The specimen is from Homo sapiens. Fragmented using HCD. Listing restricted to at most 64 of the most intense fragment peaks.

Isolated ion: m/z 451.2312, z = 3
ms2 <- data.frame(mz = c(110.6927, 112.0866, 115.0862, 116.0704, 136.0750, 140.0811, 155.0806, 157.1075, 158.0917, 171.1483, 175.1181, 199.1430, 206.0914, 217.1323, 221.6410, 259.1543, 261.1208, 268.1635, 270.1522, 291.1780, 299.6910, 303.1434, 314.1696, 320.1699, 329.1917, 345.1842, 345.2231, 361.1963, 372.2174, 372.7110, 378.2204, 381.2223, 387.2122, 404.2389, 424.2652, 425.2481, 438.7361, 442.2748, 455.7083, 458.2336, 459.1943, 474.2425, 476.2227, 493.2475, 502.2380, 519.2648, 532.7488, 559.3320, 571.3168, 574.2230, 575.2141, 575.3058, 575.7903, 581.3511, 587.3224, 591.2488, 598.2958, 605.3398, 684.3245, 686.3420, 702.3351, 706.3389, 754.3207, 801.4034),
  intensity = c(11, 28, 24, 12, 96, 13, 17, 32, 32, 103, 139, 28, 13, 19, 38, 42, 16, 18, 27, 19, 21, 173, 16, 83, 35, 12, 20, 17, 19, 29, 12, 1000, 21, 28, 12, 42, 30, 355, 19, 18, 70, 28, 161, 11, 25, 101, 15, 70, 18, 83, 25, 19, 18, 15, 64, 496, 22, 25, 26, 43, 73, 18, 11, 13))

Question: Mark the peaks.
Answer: 175.1181 y1 +R, 345.2231 y3 +GL, 442.2748 y4 +P, 221.6410 y4++, 299.6910 y5++ +R, 381.2223 y6++ +Y, 438.7361 y7++ +D, 598.2958 y10++ +FGD, 361.1963 b3 +RFG, 476.2227 b4 +D, 591.2488 b5 +D, 455.7083 b7++ +YR, 532.7488 b9++ +PG, 157.1075 y1-H2O, 158.0917 y1-NH3, 424.2652 y4-H2O, 425.2481 y4-NH3, 581.3511 y5-NH3, 291.1780 y5-NH3++, 372.7110 y6-NH3++, 459.1943 b4-NH3, 574.2230 b5-NH3, 155.0806 int. PG, 268.1635 int. PGL, 320.1699 int. YR, 474.2425 int. YRPG, 112.0866 imm(R-NH3), 136.0750 imm(Y)

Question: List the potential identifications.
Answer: RFGDDYRPGLR, 0.99

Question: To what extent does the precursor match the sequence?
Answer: -5.5 ppm, based on a calculated m/z of 451.2337.

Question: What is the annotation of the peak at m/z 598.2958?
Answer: mz=598.2958; ion=y10++; description=the last 10 residues (FGDDYRPGLR), charge 2+